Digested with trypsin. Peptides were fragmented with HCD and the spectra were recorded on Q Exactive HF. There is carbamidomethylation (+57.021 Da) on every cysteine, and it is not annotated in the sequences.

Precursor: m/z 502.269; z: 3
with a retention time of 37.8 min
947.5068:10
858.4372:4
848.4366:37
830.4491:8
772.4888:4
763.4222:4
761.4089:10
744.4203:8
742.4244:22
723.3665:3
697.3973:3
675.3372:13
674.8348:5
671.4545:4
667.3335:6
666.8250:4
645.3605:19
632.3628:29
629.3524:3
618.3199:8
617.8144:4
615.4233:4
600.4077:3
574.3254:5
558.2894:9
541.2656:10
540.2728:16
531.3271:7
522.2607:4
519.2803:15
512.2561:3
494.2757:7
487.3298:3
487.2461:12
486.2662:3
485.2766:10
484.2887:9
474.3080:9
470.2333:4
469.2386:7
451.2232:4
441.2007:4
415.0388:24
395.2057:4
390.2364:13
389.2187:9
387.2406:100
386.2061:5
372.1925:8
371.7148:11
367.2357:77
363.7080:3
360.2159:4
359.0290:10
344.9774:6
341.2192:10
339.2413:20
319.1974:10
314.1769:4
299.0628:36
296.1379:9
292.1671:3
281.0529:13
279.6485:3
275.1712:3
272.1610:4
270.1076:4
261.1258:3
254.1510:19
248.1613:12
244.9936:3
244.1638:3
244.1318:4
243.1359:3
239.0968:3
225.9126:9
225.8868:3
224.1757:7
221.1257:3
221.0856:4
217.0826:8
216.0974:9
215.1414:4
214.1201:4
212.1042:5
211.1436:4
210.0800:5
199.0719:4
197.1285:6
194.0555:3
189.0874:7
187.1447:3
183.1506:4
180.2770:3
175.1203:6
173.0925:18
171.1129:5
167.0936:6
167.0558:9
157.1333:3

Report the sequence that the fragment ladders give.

The precursor's neutral mass is 1503.785 Da, given m/z 502.269 and charge 3+.

The y series goes from the C-terminus, and its starting value is water plus a proton (19.018):
y2 248.1613: +229.1435 = maybe K + T; order not shown
y3 319.1974: +71.0361 = A
y4 390.2364: +71.0390 = A
y5 519.2803: +129.0439 = E
y6 632.3628: +113.0825 = L/I
y7 761.4089: +129.0461 = E
y8 848.4366: +87.0277 = S
y9 947.5068: +99.0702 = V
Difference between MH+ and the last y ion: 557.29 = a stretch of undetermined residues

Reading from the N-terminal end, the b series starts at a proton (1.007):
b2 173.0925: +172.0852 = maybe A + T; order not shown
b3 272.1610: +99.0685 = V
b4 386.2061: +114.0451 = N
b5 487.2461: +101.0400 = T
b6 558.2894: +71.0433 = A

That gives [172.0852]VNTAVSELEAA[229.1435]; these steps do not settle the rest. L = Leu or Ile.

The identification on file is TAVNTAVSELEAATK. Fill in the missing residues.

The gap of 172.0852 is TA, calculated 172.085.
The gap of 229.1435 is TK, calculated 229.143.
Peptide mass: 1503.778 Da (calculated).

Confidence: confident, 99%
Peak annotations: 173.09 b2, 244.13 internal AAT, 244.16 a3, 248.16 y2, 254.15 b3-H2O, 272.16 b3, 319.20 y3, 386.21 b4, 390.24 y4, 469.24 b5-H2O, 487.25 b5, 519.28 y5, 540.27 b6-H2O, 541.27 b6-NH3, 558.29 b6, 632.36 y6, 761.41 y7, 848.44 y8, 947.51 y9
Likely also present: HGTVVLTALGGILKK, charge 3, m/z 502.98; its peaks: 296.14 b3, 395.21 b4, 494.28 b5, 615.42 y6